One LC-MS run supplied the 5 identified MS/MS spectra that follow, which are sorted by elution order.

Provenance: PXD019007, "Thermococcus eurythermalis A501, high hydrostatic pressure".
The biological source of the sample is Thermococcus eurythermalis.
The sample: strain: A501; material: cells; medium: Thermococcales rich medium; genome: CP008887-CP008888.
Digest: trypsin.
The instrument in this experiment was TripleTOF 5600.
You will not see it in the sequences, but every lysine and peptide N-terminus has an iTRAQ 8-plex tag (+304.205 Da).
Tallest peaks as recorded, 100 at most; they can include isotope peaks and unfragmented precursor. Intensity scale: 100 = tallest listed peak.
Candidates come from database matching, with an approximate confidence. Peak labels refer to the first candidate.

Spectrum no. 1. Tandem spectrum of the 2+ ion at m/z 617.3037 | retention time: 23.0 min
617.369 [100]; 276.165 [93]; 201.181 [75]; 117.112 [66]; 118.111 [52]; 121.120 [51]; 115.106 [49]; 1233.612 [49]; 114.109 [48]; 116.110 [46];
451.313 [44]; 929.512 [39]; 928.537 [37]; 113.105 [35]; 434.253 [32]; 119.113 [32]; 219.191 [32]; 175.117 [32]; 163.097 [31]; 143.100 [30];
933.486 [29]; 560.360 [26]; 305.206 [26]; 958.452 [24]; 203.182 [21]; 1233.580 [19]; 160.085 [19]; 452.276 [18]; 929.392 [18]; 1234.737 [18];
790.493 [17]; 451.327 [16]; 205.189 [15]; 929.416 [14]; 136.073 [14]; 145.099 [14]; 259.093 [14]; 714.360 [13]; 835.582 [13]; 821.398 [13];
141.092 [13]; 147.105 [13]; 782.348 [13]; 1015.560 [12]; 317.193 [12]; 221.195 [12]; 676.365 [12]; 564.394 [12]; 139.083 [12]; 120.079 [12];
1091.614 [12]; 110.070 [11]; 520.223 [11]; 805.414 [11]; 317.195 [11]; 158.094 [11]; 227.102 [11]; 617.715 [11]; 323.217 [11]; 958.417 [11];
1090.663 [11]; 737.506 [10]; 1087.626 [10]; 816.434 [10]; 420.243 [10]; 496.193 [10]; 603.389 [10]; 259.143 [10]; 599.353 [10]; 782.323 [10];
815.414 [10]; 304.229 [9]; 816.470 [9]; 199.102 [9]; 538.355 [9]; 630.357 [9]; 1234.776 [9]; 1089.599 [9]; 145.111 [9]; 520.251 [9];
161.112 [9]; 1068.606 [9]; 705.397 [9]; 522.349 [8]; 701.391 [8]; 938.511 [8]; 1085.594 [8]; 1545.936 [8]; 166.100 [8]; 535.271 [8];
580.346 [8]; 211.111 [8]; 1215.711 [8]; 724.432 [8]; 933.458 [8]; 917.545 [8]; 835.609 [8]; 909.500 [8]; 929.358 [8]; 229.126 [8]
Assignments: 175.117 y1 | 276.165 y2 | 782.323 y6 | 452.276 b1 | 599.353 b2 | 714.360 b3 | 958.452 b5 | 158.094 y1-NH3 | 259.143 y2-NH3 | 113.105 reporter ion | 114.109 reporter ion | 115.106 reporter ion | 116.110 reporter ion | 117.112 reporter ion | 118.111 reporter ion | 119.113 reporter ion | 121.120 reporter ion
Likeliest peptide: FFDEDTR
Probability correct: 90%
Close rivals: none
Modifications: only the fixed ones; Calculated monoisotopic mass: 1232.5980 Da; Intensity explained: 31%; Bond coverage: 5 of 6

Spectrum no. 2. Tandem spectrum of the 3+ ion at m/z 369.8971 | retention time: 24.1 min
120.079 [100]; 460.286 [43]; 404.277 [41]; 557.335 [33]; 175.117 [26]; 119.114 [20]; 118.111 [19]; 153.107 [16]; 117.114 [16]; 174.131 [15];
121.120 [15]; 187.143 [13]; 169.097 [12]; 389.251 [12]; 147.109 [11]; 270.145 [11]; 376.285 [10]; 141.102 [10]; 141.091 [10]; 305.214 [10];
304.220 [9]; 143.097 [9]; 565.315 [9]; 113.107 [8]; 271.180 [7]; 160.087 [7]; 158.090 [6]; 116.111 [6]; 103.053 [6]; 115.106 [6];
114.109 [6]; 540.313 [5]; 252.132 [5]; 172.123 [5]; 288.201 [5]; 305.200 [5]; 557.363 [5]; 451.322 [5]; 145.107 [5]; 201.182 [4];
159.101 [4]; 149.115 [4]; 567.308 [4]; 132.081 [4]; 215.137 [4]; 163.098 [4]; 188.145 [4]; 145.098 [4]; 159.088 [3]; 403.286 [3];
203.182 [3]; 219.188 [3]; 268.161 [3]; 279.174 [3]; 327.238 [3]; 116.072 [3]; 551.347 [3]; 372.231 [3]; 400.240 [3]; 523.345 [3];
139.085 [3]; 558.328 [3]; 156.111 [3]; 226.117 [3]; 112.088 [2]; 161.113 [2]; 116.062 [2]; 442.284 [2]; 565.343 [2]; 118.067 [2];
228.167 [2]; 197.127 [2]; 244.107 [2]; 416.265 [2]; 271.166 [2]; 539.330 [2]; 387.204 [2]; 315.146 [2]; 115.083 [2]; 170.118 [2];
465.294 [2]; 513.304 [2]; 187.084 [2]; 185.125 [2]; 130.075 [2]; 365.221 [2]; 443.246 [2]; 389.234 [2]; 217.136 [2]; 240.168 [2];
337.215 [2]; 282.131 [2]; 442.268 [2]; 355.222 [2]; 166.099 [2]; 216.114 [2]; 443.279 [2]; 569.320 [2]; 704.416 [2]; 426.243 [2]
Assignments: 175.117 y1 | 288.201 y2 | 389.251 y3 | 460.286 y4 | 557.335 y5 | 279.174 y5²⁺ | 704.416 y6 | 404.277 b1 | 551.347 b2 | 158.090 y1-NH3 | 271.180 y2-NH3 | 372.231 y3-NH3 | 442.284 y4-H2O | 539.330 y5-H2O | 540.313 y5-NH3 | 376.285 a1 | 523.345 a2 | 252.132 int. PAT-H2O | 270.145 int. PAT | 112.088 imm(R-NH3) | 305.214 tag ion | 113.107 reporter ion | 114.109 reporter ion | 115.106 reporter ion | 116.111 reporter ion | 117.114 reporter ion | 118.111 reporter ion | 119.114 reporter ion | 121.120 reporter ion
Likeliest peptide: VFPATLR
Probability correct: 99%
Close rivals: none
Modifications: only the fixed ones; Calculated monoisotopic mass: 1106.6755 Da; Intensity explained: 46%; Bond coverage: 6 of 6

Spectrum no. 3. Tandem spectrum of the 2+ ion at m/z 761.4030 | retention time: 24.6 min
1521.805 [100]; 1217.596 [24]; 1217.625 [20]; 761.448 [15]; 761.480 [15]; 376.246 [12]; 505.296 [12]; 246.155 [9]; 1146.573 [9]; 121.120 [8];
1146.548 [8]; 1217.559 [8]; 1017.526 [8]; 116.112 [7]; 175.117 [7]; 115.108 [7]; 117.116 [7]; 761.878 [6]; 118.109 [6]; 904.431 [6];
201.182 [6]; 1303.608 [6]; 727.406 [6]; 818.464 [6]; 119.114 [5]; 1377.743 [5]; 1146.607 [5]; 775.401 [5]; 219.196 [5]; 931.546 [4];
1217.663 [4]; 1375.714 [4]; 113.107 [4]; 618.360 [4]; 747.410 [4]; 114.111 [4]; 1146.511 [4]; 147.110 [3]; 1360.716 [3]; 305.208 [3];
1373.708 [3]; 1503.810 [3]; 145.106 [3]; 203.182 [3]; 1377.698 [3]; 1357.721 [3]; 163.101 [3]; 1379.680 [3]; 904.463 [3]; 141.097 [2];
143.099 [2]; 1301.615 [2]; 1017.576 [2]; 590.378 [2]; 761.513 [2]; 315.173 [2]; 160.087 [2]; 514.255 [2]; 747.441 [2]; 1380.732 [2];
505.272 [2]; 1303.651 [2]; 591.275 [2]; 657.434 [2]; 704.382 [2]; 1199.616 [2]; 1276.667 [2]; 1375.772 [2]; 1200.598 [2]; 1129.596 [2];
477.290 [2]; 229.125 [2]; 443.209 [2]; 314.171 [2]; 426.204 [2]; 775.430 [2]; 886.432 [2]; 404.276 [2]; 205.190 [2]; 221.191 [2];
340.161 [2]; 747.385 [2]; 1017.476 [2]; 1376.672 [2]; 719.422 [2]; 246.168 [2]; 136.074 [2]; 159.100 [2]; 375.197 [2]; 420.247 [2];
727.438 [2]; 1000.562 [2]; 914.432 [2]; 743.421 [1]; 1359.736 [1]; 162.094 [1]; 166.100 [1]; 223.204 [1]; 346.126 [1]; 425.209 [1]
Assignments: 175.117 y1 | 246.155 y2 | 375.197 y3 | 591.275 y5 | 775.401 y7 | 904.431 y8 | 1017.526 y9 | 1146.573 y10 | 376.246 b1 | 505.296 b2 | 747.410 b4 | 818.464 b5 | 931.546 b6 | 1276.667 b9 | 229.125 y2-NH3 | 886.432 y8-H2O | 1000.562 b7-H2O | 1129.596 b8-H2O | 477.290 a2 | 590.378 a3 | 1521.805 p | 314.171 int. IEA | 346.126 int. SEE | 113.107 reporter ion | 114.111 reporter ion | 115.108 reporter ion | 116.112 reporter ion | 117.116 reporter ion | 118.109 reporter ion | 119.114 reporter ion | 121.120 reporter ion
Likeliest peptide: AEIEALSEEAR
Probability correct: 99%
Close rivals: none
Modifications: only the fixed ones; Calculated monoisotopic mass: 1520.7989 Da; Intensity explained: 49%; Bond coverage: 9 of 10

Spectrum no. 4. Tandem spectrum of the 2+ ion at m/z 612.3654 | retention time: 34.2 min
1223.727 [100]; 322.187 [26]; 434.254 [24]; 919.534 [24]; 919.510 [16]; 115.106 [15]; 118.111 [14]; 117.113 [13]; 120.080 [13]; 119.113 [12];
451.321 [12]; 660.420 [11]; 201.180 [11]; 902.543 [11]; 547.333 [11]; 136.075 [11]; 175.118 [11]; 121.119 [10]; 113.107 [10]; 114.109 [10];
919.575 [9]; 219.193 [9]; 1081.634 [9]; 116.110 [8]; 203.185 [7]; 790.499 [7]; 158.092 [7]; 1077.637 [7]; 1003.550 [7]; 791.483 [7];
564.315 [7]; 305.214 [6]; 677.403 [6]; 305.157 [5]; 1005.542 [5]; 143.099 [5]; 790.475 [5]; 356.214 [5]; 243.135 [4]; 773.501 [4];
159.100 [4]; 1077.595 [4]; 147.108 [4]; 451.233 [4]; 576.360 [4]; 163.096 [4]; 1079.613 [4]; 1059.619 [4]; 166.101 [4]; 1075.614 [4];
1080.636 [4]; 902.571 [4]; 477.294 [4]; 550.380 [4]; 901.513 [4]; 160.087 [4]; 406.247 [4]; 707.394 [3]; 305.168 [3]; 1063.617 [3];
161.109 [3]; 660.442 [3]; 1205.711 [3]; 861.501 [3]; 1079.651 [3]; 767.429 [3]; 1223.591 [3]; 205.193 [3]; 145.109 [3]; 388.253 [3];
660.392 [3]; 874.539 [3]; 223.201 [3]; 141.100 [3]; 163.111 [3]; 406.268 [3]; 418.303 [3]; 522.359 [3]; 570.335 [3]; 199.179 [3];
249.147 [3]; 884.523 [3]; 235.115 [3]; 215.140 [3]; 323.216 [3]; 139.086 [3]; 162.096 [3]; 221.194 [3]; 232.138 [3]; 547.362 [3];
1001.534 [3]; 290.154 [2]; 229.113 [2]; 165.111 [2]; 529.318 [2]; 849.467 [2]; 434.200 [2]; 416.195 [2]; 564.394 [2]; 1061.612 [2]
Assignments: 175.118 y1 | 322.187 y2 | 451.233 y3 | 564.315 y4 | 677.403 y5 | 790.475 y6 | 434.254 b1 | 547.333 b2 | 660.420 b3 | 773.501 b4 | 902.543 b5 | 158.092 y1-NH3 | 305.157 y2-NH3 | 434.200 y3-NH3 | 529.318 b2-H2O | 884.523 b5-H2O | 406.268 a1 | 1223.727 p | 356.214 int. LLE | 113.107 reporter ion | 114.109 reporter ion | 115.106 reporter ion | 116.110 reporter ion | 117.113 reporter ion | 118.111 reporter ion | 119.113 reporter ion | 121.119 reporter ion
Likeliest peptide: EILLEFR
Probability correct: 99%
Close rivals: none
Modifications: only the fixed ones; Calculated monoisotopic mass: 1222.7228 Da; Intensity explained: 50%; Bond coverage: 6 of 6

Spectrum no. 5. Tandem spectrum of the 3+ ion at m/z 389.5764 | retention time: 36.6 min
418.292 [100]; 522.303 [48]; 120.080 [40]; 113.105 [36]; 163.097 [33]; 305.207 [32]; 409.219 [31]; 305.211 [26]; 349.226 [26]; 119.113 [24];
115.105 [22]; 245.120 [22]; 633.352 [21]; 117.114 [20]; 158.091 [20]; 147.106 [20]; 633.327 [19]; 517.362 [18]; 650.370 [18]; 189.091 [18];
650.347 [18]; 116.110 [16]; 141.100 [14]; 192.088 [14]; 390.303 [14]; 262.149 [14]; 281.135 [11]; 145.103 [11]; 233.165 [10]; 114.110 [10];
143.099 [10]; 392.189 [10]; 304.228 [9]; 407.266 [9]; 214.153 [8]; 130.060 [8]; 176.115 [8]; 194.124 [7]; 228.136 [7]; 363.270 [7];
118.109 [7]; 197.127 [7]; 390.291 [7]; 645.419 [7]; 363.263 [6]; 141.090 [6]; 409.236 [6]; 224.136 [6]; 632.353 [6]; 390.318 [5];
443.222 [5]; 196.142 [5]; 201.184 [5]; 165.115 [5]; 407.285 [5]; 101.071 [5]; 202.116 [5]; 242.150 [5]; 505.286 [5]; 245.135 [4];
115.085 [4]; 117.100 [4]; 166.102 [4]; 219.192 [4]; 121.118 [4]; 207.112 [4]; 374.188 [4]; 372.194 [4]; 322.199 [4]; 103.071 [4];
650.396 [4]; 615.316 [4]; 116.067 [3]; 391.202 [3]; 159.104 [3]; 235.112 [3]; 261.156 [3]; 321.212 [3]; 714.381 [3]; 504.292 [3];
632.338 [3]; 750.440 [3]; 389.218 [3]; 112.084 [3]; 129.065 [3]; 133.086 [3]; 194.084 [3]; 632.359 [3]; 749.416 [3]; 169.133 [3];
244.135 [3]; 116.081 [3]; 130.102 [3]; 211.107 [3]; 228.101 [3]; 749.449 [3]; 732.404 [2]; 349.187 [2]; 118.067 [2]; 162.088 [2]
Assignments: 262.149 y2 | 409.219 y3 | 522.303 y4 | 650.370 y5 | 749.416 y6 | 418.292 b1 | 517.362 b2 | 645.419 b3 | 158.091 y1-NH3 | 244.135 y2-H2O | 245.120 y2-NH3 | 391.202 y3-H2O | 392.189 y3-NH3 | 504.292 y4-H2O | 505.286 y4-NH3 | 632.353 y5-H2O | 633.327 y5-NH3 | 732.404 y6-NH3 | 389.218 int. QLF | 101.071 imm(Q) | 305.211 tag ion | 113.105 reporter ion | 114.110 reporter ion | 115.105 reporter ion | 116.110 reporter ion | 117.114 reporter ion | 118.109 reporter ion | 119.113 reporter ion | 121.118 reporter ion
Likeliest peptide: IVQLFSR
Probability correct: 99%
Close rivals: none
Modifications: only the fixed ones; Calculated monoisotopic mass: 1165.7126 Da; Intensity explained: 48%; Bond coverage: 5 of 6